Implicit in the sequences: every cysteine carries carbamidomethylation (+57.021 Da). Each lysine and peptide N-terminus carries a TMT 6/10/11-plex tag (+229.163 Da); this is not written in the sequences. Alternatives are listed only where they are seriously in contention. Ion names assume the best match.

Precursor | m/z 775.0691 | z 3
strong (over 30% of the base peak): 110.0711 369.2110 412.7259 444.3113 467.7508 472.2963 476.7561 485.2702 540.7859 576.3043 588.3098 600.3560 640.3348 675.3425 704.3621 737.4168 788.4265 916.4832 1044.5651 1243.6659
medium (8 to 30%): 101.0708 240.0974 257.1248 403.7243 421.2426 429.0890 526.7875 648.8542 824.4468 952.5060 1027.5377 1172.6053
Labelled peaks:
y6 588.31
y7 675.34
y8 788.43
y9 916.48
y11 1172.61
b2 472.30
b3 600.36
b4 737.42
b4^2 369.21
b5 824.45
b5^2 412.73
b6 952.51
b6^2 476.76
b7^2 540.79
b8^2 576.30
b9^2 640.33
b10^2 704.36
b5-18^2 403.72
b6-18^2 467.75
internal-QQ 257.12
immonium Q 101.07
immonium H 110.07
Possible identities: {"LEQHSQQAQQQLSPATSGR": "high, 99%"}
Formula: C93[13C]4H160N31[15N]O34; Calculated mass: 2322.1879 Da; Protein: Torsin-1A-interacting protein 1 (Tor1aip1, Q5PQX1); Measured neutral mass: 2322.185 Da; Stretches of unproven order: L1-E2, P14-R19

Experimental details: The sample material stems from Rattus norvegicus. Recorded for this sample: strain: INS-1E; material: cell lysate; medium: Krebs-Ringer bicarbonate HEPES buffer; multiplexed conditions: high glucose 16.7 mM and low glucose 2.5 mM at 5, 30 and 60 min. The peptides come from proteins digested with trypsin. Acquisition was done on LTQ Orbitrap Elite.